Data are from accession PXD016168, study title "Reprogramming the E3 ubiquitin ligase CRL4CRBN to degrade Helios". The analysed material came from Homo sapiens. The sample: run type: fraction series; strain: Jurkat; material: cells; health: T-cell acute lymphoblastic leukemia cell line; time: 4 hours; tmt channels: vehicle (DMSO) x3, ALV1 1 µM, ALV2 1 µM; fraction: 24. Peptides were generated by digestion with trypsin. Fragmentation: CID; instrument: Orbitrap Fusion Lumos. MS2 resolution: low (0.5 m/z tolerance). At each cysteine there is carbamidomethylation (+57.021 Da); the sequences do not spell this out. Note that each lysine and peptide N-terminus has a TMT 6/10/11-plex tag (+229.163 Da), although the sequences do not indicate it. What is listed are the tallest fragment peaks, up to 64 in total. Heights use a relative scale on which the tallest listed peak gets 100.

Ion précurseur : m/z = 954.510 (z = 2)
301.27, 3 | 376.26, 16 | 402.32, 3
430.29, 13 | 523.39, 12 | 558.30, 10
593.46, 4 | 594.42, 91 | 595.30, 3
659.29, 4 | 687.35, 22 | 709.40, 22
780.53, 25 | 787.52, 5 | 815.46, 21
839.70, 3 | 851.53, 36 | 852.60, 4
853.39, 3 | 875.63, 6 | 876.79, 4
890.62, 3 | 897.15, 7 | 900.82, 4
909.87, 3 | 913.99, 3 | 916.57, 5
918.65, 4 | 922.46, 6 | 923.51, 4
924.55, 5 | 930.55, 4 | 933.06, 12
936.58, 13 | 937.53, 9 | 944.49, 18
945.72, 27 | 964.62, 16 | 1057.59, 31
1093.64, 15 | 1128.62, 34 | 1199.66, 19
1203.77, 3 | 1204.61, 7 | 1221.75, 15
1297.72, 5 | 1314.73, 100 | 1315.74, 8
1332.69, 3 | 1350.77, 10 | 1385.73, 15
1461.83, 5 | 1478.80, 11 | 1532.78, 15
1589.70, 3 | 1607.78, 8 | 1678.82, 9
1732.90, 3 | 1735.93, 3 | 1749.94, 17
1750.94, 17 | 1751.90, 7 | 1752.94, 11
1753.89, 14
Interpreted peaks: y1 +K (376.26); y2 +F (523.39); y3 +A (594.42); y4 +D (709.40); y5 +A (780.53); y6 +A (851.53); y7 +L (964.62); y8 +E (1093.64); y9 +Q (1221.75); y10 +E (1350.77); y11 +Q (1478.80); y12 +Q(deam) (1607.78); b1 +A (301.27); b2 +Q(deam) (430.29); b3 +Q (558.30); b4 +E (687.35); b5 +Q (815.46); b6 +E (944.49); b7 +L (1057.59); b8 +A (1128.62); b9 +A (1199.66); b10 +D (1314.73); b11 +A (1385.73); b12 +F (1532.78); y9-H2O (1203.77); y9-NH3 (1204.61); y10-H2O (1332.69); y11-NH3 (1461.83); y12-H2O (1589.70); b10-NH3 (1297.72); a2 (402.32); a4 (659.29); a5 (787.52); a6 (916.57); parent-H2O^2 (945.72); y3 isotope (595.30); y6 isotope (852.60); b10 isotope (1315.74)
Likeliest peptide: AQ(deam)QEQELAADAFK
Match confidence: almost certain, 98%
Monoisotopic mass: 1907.0042 Da | Intensity explained: 79% | Bond coverage: 12 of 12 | Organism: Homo sapiens